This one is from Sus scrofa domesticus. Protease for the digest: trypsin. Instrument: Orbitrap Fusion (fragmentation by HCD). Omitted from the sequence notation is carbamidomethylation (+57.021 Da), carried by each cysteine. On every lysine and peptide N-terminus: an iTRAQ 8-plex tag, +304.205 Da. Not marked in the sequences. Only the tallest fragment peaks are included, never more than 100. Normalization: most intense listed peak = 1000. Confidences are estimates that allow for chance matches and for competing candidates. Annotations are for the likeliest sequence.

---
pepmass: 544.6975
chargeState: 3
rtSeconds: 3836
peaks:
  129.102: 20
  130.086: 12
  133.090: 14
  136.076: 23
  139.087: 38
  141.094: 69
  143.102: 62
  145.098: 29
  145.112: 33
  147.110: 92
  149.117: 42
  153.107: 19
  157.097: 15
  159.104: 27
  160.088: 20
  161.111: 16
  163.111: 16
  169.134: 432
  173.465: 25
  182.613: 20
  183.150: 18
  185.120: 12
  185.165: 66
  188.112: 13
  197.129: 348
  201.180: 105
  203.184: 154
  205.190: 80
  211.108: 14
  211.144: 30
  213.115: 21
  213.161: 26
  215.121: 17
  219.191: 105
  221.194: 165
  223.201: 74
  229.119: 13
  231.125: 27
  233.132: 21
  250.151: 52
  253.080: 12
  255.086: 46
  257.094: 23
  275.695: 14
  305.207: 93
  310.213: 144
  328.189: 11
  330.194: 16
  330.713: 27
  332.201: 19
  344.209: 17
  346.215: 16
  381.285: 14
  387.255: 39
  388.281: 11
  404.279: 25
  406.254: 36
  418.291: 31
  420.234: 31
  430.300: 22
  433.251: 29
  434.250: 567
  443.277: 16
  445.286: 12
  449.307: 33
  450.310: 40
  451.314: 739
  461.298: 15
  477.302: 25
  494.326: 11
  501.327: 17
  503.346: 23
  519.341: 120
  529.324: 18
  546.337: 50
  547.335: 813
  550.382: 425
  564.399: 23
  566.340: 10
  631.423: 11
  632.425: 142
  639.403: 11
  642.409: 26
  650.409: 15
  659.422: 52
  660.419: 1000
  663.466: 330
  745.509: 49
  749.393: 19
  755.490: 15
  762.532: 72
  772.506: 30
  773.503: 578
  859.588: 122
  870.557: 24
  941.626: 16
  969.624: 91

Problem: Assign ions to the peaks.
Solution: 451.314 [y1] | 550.382 [y2] | 275.695 [y2++] | 663.466 [y3] | 762.532 [y4] | 859.588 [y5] | 430.300 [y5++] | 434.250 [b1] | 547.335 [b2] | 660.419 [b3] | 773.503 [b4] | 870.557 [b5] | 969.624 [b6] | 745.509 [y4-NH3] | 529.324 [b2-H2O] | 642.409 [b3-H2O] | 755.490 [b4-H2O] | 406.254 [a1] | 519.341 [a2] | 632.425 [a3] | 941.626 [a6] | 169.134 [int PV-CO] | 183.150 [int LP-CO] | 197.129 [int PV] | 211.144 [int LP] | 310.213 [int LPV]

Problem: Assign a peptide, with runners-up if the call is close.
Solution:
- ELLLPVLVK (confidence 0.99)

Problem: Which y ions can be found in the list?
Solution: y1, y2, y3, y4 and y5.

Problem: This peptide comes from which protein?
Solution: Titin (A0A480SN35), residues 21235 to 21243 (other genes whose proteins hold it: 18).

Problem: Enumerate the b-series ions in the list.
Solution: b1, b2, b3, b4, b5 and b6.

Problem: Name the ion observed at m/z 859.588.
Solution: m/z 859.588 represents y5, namely the last 5 residues (PVLVK), charge 1+.